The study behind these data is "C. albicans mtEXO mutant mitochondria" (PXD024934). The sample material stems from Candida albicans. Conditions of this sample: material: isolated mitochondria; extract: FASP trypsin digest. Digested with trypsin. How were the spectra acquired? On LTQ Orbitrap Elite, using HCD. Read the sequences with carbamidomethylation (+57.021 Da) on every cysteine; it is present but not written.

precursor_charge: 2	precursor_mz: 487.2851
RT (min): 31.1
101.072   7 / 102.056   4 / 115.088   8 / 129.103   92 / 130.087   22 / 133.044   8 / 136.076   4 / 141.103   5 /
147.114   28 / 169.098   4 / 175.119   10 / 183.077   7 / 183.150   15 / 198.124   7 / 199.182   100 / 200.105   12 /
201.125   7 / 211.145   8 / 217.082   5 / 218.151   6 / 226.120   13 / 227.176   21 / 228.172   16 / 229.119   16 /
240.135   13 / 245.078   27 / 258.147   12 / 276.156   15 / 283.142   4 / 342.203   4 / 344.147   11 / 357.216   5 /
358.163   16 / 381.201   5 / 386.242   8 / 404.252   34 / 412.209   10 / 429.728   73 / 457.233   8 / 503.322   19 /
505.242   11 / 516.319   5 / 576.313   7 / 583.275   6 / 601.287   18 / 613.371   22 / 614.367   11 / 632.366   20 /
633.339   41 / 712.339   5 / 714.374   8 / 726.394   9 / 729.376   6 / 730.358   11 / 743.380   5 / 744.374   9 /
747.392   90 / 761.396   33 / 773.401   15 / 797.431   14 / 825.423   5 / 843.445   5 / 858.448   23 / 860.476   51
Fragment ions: [(102.06, "immonium E"), (129.10, "y1-18"), (130.09, "y1-17"), (147.11, "y1"), (199.18, "a2"), (227.18, "b2"), (258.15, "y2-18"), (276.16, "y2"), (342.20, "b3"), (344.15, "int(DEV)"), (357.22, "int(EVK)"), (358.16, "int(LDE)"), (386.24, "y3-18"), (404.25, "y3"), (457.23, "int(LDEV)"), (503.32, "y4"), (632.37, "y5"), (729.38, "y6-18"), (730.36, "y6-17"), (747.39, "y6"), (843.45, "y7-17"), (860.48, "y7")]
Leading candidate: ILDEVKEK
Reliability: 0.99
Molecular formula: C43H76N10O15; Monoisotopic mass: 972.5492 Da; Backbone bonds with an ion: 7 of 7; Protein: Heat shock protein 60, mitochondrial (HSP60, O74261); Protein positions: 442-449; Species: Candida albicans